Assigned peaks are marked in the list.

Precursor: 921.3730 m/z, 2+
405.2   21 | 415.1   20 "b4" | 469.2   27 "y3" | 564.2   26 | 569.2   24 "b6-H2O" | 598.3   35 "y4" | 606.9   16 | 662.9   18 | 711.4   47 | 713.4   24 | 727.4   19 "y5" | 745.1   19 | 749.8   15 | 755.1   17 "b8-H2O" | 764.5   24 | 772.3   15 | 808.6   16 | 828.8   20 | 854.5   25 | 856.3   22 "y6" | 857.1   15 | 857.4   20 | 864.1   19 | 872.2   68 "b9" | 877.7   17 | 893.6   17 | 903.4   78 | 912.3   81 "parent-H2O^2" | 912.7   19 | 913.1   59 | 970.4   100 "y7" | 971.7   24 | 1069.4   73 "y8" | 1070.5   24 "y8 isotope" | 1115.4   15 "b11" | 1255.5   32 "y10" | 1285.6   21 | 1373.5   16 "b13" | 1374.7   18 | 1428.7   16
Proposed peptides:
1) ADLDGDGEVNEEEFM(ox)R | 99%
Mods: oxidation on M15
Formula: C74H112N20O33S
Theoretical neutral mass: 1840.7421 Da
Matched intensity: 48%
Source protein: EF-hand domain-containing protein (AB1Y20_002803, A0AB34JCU7)
Protein positions: 196-211
Species: Prymnesium parvum
Stretches of unproven order: A1-D4, G5-D6, G7-E8, F14-R16

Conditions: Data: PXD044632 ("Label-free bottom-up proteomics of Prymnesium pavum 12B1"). The analysed material came from Prymnesium parvum. Sample details: strain: 12B1; material: lyophilized cell pellet; extract: tryptic peptides (urea/SDS lysate). The digestion used trypsin. Run on Orbitrap Fusion, fragmented with CID. Fragments were measured at unit resolution, so match them within 0.5 m/z.